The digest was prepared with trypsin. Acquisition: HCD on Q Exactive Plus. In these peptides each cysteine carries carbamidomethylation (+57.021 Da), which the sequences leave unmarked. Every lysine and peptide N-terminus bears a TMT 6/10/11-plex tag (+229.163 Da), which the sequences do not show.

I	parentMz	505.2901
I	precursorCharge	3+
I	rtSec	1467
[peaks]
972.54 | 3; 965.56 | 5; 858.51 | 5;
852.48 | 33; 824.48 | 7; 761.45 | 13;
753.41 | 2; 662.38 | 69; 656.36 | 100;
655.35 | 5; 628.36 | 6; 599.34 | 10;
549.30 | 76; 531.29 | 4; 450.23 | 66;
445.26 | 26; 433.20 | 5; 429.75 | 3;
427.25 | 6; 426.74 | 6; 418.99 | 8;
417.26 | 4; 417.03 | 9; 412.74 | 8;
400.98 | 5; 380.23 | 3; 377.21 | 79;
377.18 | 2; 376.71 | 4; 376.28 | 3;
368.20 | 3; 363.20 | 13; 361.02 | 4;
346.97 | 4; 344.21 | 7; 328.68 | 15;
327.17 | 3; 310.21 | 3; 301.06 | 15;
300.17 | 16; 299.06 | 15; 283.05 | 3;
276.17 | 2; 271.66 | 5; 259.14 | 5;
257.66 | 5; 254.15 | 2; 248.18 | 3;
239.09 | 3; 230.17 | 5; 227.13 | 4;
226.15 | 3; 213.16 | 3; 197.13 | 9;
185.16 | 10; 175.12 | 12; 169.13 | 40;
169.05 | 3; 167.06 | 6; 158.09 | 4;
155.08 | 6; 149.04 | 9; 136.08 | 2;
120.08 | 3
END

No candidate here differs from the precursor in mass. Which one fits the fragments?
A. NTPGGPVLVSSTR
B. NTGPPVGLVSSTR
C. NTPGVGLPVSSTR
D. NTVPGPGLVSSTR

It's A: NTPGGPVLVSSTR.

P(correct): 99%
Peaks accounted for: int PG (155.08); y1-NH3 (158.09); int PV-CO (169.13); y1 (175.12); int VL-CO (185.16); int PV (197.13); int VL (213.16); whole tag (230.17); int GPV (254.15); y2-NH3 (259.14); y2 (276.17); int PVL (310.21); b1 (344.21); y3 (363.20); a2 (417.26); b2-H2O (427.25); y8^2 (429.75); y4-NH3 (433.20); b2 (445.26); y4 (450.23); y5-H2O (531.29); y5 (549.30); b4 (599.34); a5 (628.36); b5 (656.36); y6 (662.38); b6 (753.41); y7 (761.45); a7 (824.48); b7 (852.48); y8 (858.51); b8 (965.56); y10 (972.54)